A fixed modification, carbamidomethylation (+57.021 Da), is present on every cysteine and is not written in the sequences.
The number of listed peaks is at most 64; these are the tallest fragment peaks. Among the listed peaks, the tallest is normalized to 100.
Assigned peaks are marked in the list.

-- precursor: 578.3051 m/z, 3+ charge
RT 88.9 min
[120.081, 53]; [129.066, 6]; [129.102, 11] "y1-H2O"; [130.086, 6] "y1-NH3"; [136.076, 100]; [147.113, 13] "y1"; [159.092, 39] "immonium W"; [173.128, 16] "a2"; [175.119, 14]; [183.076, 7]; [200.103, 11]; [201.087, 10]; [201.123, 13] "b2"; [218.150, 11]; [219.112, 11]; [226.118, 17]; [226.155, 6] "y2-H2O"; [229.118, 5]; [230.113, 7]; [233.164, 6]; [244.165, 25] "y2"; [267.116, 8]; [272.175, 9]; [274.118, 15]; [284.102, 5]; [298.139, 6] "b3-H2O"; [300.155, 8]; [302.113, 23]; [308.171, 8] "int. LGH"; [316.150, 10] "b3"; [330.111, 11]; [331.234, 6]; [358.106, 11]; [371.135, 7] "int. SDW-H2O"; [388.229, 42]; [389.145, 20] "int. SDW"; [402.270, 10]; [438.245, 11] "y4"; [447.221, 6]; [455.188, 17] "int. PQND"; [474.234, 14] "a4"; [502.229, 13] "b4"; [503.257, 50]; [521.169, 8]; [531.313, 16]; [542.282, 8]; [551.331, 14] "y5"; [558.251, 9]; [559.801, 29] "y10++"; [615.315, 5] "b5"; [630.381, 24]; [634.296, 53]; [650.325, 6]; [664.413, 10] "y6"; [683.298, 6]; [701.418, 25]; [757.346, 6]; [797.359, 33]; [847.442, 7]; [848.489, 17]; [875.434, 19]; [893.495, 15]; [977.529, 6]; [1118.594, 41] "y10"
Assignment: LSDWIPQNDLLGHPK - very high
Molecular formula: C79H121N21O23 | Calculated monoisotopic mass: 1731.8944 Da | Precursor error: -0.5 ppm | Bond coverage: 9 of 14 | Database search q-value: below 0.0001 | Neutral mass: 1731.893 Da | Residues the ladder does not order: L1-S2, P6-D9, G12-H13

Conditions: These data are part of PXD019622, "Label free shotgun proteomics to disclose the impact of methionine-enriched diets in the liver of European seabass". Material from Dicentrarchus labrax was analysed. Experimental condition: material: liver; time: 85 days of feeding. Enzyme used for proteolysis: trypsin. Spectrometer: Q Exactive.